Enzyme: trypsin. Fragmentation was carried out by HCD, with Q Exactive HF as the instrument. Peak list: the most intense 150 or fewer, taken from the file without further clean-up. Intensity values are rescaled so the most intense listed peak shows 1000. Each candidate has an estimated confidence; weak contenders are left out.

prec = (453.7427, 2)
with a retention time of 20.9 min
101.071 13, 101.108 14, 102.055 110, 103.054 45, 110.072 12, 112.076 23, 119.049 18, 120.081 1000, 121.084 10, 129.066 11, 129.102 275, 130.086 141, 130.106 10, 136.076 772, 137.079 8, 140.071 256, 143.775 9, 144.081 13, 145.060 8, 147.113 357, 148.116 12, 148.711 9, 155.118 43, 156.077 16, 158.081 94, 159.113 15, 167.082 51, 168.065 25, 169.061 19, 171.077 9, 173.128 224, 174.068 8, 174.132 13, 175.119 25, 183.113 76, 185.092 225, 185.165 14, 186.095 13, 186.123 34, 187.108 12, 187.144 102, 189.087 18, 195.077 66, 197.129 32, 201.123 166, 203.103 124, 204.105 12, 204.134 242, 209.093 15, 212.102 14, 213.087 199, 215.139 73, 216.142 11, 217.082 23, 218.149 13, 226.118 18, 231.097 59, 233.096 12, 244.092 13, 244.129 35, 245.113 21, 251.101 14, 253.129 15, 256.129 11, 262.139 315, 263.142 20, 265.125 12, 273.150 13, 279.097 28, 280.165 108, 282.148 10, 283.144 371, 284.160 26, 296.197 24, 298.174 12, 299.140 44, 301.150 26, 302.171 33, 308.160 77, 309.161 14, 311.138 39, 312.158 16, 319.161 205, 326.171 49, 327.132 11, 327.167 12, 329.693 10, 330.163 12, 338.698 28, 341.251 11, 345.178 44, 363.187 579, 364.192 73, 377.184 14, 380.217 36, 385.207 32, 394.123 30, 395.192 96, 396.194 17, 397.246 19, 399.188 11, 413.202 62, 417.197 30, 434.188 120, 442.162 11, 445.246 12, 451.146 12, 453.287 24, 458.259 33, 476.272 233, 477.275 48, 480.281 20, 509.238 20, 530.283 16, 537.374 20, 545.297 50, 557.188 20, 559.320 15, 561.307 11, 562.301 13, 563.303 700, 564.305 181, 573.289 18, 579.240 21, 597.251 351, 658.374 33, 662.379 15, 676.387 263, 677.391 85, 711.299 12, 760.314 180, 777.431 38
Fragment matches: 147.113 y1 +K | 262.139 y2 +D | 363.187 y3 +T | 476.272 y4 +I | 563.303 y5 +S | 676.387 y6 +L | 338.698 y6(2+) | 777.431 y7 +T | 231.097 b2 +ET | 129.102 y1-H2O | 130.086 y1-NH3 | 244.129 y2-H2O | 245.113 y2-NH3 | 345.178 y3-H2O | 458.259 y4-H2O | 545.297 y5-H2O | 273.150 y5-H2O(2+) | 658.374 y6-H2O | 329.693 y6-H2O(2+) | 380.217 y7-H2O(2+) | 213.087 b2-H2O | 326.171 b3-H2O | 413.202 b4-H2O | 102.055 a1 | 203.103 a2 | 284.160 internal TLS-H2O | 302.171 internal TLS | 330.163 internal ITD | 417.197 internal SITD | 101.108 imm. K | 130.106 y1-H2O 13C | 148.116 y1 13C | 204.105 a2 13C | 263.142 y2 13C | 364.192 y3 13C | 477.275 y4 13C | 564.305 y5 13C | 677.391 y6 13C
Peptide: ETLSITDK [99%]
Formula: C38H67N9O16; Calculated monoisotopic mass: 905.4706 Da; Error: +0.3 ppm; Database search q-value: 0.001; Residues the ladder does not order: none
Likely also present: FYYDDGK, 2+, precursor 454.20. Ions: 204.134 y2 | 311.138 b2 | 319.161 y3 | 434.188 y4 | 597.251 y5 | 760.314 y6